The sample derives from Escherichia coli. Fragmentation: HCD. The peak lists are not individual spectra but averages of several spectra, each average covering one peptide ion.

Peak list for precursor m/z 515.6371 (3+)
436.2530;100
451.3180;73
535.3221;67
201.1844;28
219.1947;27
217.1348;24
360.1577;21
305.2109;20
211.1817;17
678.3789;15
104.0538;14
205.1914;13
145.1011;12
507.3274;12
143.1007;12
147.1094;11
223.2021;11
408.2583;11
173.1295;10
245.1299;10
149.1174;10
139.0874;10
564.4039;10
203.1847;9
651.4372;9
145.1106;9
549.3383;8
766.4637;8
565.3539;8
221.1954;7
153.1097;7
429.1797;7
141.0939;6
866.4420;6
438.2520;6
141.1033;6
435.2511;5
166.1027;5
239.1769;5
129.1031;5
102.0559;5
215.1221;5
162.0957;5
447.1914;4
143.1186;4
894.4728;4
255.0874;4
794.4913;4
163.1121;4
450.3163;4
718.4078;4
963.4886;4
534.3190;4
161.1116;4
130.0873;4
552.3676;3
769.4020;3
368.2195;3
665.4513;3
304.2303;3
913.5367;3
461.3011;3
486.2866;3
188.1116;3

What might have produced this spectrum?
(+304.21)-MVPFDSIK(+304.21) (99%)

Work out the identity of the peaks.
104.0538 = imm(M); 217.1348 = int PF-CO; 245.1299 = int PF; 305.2109 = tag ion; 360.1577 = int PFD; 408.2583 = a1; 436.2530 = b1; 447.1914 = int PFDS; 451.3180 = y1; 507.3274 = a2; 535.3221 = b2; 564.4039 = y2; 651.4372 = y3; 766.4637 = y4; 894.4728 = b5; 913.5367 = y5; 963.4886 = b6-H2O

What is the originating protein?
Protein YdgH (ydgH, P76177), residues 259 to 266.

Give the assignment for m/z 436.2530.
m/z 436.2530 represents b1, namely the first residue (M), charge 1+.

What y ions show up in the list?
y1, y2, y3, y4 and y5.